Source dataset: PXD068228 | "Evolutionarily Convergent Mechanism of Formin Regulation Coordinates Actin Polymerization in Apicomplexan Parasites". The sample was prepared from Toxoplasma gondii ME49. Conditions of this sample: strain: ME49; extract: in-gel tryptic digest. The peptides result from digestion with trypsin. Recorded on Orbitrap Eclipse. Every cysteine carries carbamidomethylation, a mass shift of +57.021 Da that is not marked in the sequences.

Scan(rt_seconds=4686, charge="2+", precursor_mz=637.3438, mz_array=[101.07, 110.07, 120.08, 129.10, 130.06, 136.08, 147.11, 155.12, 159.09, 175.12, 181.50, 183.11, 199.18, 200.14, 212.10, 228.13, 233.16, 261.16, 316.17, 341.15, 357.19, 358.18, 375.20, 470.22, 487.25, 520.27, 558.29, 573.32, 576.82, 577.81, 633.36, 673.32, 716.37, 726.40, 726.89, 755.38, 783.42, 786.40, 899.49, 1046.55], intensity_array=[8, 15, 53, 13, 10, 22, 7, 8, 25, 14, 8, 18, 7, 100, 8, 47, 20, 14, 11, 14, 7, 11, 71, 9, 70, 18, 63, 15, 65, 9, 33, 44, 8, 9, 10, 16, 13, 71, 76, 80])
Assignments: 147.11 y1 +K, 487.25 y4 +PNE, 558.29 y5 +A, 673.32 y6 +D, 786.40 y7 +L, 899.49 y8 +L, 1046.55 y9 +F, 228.13 b2 +NL, 375.20 b3 +F, 129.10 y1-H2O, 470.22 y4-NH3, 357.19 b3-H2O, 358.18 b3-NH3, 200.14 a2, 212.10 internal-PN, 233.16 internal-LF-CO, 261.16 internal-LF, 341.15 internal-PNE, 120.08 imm. F
Shortlist: {"NLFLLDAPNEK": "99%"}
Mods: none | Elemental formula: C58H92N14O18 | Monoisotopic mass: 1272.6714 Da | Intensity explained: 69% | Cleavages seen: 7 of 10 | Source protein: Uncharacterized protein (TGME49_257030, S8GL28) | Precursor neutral mass: 1272.673 Da | Stretches of unproven order: N1-L2, P8-E10